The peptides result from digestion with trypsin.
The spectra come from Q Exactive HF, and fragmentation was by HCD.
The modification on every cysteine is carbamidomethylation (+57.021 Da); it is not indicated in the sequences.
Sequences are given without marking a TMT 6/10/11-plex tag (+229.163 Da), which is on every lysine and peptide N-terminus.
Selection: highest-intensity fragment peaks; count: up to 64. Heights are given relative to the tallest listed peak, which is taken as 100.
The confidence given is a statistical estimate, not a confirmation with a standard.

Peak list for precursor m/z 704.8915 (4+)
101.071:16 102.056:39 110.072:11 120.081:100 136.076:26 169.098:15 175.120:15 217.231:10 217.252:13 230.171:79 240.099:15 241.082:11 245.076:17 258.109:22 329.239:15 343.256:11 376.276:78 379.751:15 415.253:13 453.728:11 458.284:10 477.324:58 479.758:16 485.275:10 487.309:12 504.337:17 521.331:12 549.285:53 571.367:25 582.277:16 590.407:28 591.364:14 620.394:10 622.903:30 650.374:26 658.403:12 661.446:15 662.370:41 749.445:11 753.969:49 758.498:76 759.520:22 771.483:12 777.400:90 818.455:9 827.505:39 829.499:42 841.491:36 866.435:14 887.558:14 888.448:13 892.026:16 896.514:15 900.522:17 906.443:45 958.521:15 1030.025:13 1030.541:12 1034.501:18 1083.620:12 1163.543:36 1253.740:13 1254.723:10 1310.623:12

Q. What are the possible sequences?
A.
  FGDLDEQEFVYKEPAITK (confident, 99%)

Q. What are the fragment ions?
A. 120.081 [imm F], 777.400 [b5], 230.171 [tag ion], 376.276 [y1], 758.498 [y5], 477.324 [y2], 549.285 [b3], 753.969 [y9^2], 906.443 [b6], 662.370 [b4], 827.505 [y10^2], 102.056 [imm E], 1163.543 [b8], 622.903 [y7^2], 590.407 [y3], 136.076 [imm Y], 650.374 [internal YKE], 258.109 [internal EQ], 1034.501 [b7], 245.076 [internal DE], 892.026 [y11^2], 101.071 [imm Q], 661.446 [y4], 169.098 [internal PA], 240.099 [internal EQ-18], 379.751 [y5^2], 1030.025 [b13^2], 487.309 [internal KE], 521.331 [internal YK], 1310.623 [b9], 749.445 [internal VYKE], 620.394 [internal VYK]

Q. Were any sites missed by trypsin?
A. Yes, 1: after K12.

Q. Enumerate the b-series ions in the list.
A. b3, b4, b5, b6, b7, b8, b9 and b13.

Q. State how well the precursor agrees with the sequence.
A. Theory gives m/z 704.8886; the error is then +4.1 ppm.

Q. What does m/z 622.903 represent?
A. m/z 622.903 is due to y7^2, that is, the last 7 residues (KEPAITK), charge 2+.